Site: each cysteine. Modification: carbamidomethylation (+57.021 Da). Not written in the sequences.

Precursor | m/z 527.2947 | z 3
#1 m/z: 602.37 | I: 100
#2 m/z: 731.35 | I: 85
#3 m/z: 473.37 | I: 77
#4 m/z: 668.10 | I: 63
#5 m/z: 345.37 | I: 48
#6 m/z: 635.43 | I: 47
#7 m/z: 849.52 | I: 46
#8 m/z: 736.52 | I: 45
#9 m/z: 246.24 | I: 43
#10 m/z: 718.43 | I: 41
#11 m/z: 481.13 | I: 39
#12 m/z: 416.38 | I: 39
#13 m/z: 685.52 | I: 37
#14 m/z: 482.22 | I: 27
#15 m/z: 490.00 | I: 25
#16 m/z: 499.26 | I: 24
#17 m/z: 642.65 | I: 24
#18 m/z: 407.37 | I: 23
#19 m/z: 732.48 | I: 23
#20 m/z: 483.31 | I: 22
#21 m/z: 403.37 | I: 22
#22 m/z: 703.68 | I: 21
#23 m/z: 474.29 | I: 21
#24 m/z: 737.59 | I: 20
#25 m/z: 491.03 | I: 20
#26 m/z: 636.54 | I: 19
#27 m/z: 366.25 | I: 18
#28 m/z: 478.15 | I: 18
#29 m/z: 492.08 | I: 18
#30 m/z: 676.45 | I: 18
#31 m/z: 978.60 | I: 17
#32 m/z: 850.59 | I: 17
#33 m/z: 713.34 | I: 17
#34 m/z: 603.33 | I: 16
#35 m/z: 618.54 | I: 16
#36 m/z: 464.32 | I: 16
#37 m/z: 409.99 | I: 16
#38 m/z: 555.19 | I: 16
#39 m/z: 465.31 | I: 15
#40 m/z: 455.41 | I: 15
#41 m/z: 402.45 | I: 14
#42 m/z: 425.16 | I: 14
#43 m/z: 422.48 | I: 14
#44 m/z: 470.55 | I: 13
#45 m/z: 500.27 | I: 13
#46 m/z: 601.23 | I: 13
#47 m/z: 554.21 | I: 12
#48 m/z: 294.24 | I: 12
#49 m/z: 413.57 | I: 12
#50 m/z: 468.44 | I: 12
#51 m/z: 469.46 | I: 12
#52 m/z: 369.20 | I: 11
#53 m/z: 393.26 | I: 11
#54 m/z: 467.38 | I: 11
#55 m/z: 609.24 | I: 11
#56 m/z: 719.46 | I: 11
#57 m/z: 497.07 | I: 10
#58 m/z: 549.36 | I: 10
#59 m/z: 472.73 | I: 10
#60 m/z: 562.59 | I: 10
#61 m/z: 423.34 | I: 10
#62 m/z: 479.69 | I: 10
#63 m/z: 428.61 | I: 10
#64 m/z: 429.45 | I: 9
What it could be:
1. LPPVVETLEEQVAR, probability 0.99
PTMs: none
Chemical formula: C70H118N18O23
Precursor error: +0.3 ppm
Bond coverage: 10 of 13
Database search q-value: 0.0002
Protein match: Malic enzyme (TCDM_00813, V5DSI1)
Protein's organism: Trypanosoma cruzi
Precursor neutral mass: 1578.862 Da
Order taken from the database: L1-P2, P3-V4, V5-E6
Marked peaks:
| m/z | ion |
|---|---|
| 246.24 | y2 |
| 345.37 | y3 |
| 473.37 | y4 |
| 602.37 | y5 |
| 731.35 | y6 |
| 366.25 | y6^2 |
| 685.52 | y12^2 |
| 407.37 | b4 |
| 635.43 | b6 |
| 736.52 | b7 |
| 849.52 | b8 |
| 978.60 | b9 |
| 490.00 | b9^2 |
| 618.54 | b11^2 |
| 668.10 | b12^2 |
| 703.68 | b13^2 |
| 416.38 | b8-18^2 |
| 481.13 | b9-18^2 |
| 474.29 | y4 iso1 |
| 603.33 | y5 iso1 |
| 636.54 | b6 iso1 |
| 732.48 | y6 iso1 |
| 737.59 | b7 iso1 |
| 850.59 | b8 iso1 |

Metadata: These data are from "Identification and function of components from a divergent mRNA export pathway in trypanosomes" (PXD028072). Organism: Trypanosoma cruzi Dm28c. The study looks for protein interactors of the mRNA export factors TcSub2 and TceIF4AIII in Trypanosoma cruzi, to find new parts of the trypanosome mRNA maturation and export machinery. Each bait purification is paired with a wild-type control purification. Sample conditions: strain: Dm28c; genotype: wild type. Proteolysis: trypsin. Recorded on LTQ Orbitrap XL ETD. Fragment masses are of low resolution, good to about 0.5 m/z.